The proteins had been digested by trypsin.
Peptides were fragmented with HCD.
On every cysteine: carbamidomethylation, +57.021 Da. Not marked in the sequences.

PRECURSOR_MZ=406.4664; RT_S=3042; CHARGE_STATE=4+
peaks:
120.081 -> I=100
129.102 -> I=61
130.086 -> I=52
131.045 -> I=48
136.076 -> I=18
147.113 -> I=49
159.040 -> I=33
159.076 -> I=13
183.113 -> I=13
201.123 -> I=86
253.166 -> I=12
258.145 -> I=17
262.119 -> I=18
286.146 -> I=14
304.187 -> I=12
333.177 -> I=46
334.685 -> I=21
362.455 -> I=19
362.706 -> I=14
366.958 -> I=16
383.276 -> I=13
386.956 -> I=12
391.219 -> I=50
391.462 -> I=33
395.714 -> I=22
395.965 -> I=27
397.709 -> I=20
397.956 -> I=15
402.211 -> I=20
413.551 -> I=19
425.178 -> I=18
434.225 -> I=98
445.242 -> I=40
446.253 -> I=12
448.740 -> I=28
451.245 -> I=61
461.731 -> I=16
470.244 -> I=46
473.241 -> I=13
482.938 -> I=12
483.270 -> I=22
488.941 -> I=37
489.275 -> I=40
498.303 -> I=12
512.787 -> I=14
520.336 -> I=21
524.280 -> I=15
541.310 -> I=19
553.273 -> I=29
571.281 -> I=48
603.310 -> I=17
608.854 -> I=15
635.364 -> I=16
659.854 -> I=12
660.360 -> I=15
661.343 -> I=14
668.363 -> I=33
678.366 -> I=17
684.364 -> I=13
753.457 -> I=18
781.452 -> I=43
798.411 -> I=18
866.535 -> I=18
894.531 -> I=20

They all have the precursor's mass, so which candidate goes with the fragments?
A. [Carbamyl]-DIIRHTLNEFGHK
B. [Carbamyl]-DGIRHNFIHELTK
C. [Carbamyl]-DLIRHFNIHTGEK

[Carbamyl]-DLIRHFNIHTGEK (C). The b and y ion matches total 8 for A, 3 for B and 15 for C.

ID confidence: 0.99
Peak identities:
* 147.113 = y1
* 333.177 = y3
* 434.225 = y4
* 571.281 = y5
* 286.146 = y5(2+)
* 684.364 = y6
* 798.411 = y7
* 473.241 = y8(2+)
* 413.551 = y10(3+)
* 451.245 = y11(3+)
* 488.941 = y12(3+)
* 366.958 = y12(4+)
* 159.040 = b1
* 541.310 = b4
* 678.366 = b5
* 470.244 = b7(2+)
* 129.102 = y1-18
* 130.086 = y1-17
* 258.145 = y2-18
* 553.273 = y5-18
* 524.280 = b4-17
* 660.360 = b5-18
* 661.343 = b5-17
* 461.731 = b7-17(2+)
* 131.045 = a1
* 402.211 = prec-17(4+)
* 159.076 = internal TG
* 262.119 = internal FN
* 383.276 = internal LIR
* 425.178 = internal HTGE
* 520.336 = internal LIRH
* 120.081 = immonium F
* 489.275 = y12(3+) isotope